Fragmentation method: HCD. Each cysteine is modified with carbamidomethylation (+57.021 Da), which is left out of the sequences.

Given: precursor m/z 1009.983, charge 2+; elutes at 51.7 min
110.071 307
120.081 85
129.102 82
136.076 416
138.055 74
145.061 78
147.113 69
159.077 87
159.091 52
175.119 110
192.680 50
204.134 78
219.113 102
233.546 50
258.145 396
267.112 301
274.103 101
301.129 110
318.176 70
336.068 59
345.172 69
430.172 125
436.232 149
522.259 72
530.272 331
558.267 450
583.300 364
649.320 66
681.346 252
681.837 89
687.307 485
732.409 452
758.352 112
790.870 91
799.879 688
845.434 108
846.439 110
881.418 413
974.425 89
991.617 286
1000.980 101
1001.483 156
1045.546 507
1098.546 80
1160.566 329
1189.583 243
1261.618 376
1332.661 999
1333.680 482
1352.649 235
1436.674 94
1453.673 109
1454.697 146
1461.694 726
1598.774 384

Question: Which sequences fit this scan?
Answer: SAVYHEATDSLYVFGGFR [99%]

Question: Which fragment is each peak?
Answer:
110.071,Imm-H
120.081,Imm-F
136.076,Imm-Y
159.077,b2
175.119,y1
258.145,b3
267.112,internal-HE
301.129,internal-YH
430.172,internal-YHE
436.232,y4
530.272,a5
558.267,b5
583.300,y5
687.307,b6
758.352,b7
790.870,y14-H2O²⁺
799.879,y14²⁺
845.434,y7
846.439,y7 isotope
881.418,y15²⁺
974.425,b9
1000.980,precursor-H2O²⁺
1001.483,precursor-NH3²⁺
1045.546,y9
1160.566,y10
1261.618,y11
1332.661,y12
1436.674,b13
1461.694,y13
1598.774,y14

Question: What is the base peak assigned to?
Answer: The identity of the m/z 1332.661 peak is y12: the last 12 residues (ATDSLYVFGGFR), charge 1+.

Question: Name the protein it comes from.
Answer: Multiple epidermal growth factor-like domains protein 8 (MEGF8, Q7Z7M0), residues 1676 to 1693.